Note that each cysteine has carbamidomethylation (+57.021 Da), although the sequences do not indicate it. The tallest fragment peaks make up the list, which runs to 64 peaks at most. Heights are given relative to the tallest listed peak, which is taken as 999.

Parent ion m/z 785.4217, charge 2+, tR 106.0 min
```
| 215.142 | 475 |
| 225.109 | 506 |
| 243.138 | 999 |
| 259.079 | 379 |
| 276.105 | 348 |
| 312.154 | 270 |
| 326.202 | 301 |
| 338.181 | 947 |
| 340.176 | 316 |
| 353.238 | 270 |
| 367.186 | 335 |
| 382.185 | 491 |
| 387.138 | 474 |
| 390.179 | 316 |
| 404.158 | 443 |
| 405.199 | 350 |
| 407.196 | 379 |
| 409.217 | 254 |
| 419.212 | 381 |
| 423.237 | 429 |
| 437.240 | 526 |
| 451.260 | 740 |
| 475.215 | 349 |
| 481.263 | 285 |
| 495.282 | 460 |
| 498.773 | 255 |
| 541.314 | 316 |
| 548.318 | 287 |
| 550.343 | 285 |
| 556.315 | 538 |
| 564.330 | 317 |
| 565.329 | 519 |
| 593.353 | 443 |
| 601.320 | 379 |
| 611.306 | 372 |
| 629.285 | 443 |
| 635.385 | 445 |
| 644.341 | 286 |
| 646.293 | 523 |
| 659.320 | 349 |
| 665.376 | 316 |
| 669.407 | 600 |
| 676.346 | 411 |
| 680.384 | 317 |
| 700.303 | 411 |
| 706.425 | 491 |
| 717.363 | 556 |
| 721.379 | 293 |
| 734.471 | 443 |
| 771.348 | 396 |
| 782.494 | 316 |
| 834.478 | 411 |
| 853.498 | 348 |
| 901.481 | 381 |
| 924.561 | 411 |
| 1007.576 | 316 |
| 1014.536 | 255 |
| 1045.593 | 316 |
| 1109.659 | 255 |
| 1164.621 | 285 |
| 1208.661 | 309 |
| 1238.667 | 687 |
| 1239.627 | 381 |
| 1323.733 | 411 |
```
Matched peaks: 556.315 y(5), 669.407 y(6) +I, 782.494 y(7) +L, 924.561 y(9) +AA, 243.138 b(2) +LE, 390.179 b(3) +M[Oxidation], 646.293 b(5) +QQ, 1014.536 b(9), 700.303 b(6)-NH3, 771.348 b(7)-NH3, 611.306 b(11)-NH3^2, 215.142 a(2)
Suggested sequence: LEM[Oxidation]QQAALISHIVT, 90%
PTMs: oxidation on M3; Theoretical neutral mass: 1568.8232 Da; Intensity explained: 22%; Cleavages seen: 6 of 13; Protein: Large ribosomal subunit protein bL17m (mrpl17.S, Q6DKL9); Protein's organism: Xenopus laevis; Neutral mass: 1568.829 Da; Order not fixed by the main ion series: L1-E2, S10-T14

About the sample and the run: The sample analysed here came from Xenopus laevis. Experimental condition: material: chromatin immunoprecipitate from sperm nuclei replicated in egg extract; extract: formaldehyde cross-linked chromatin immunoprecipitation, in-gel tryptic digest. The digest was prepared with trypsin. Data acquired on TripleTOF 4600.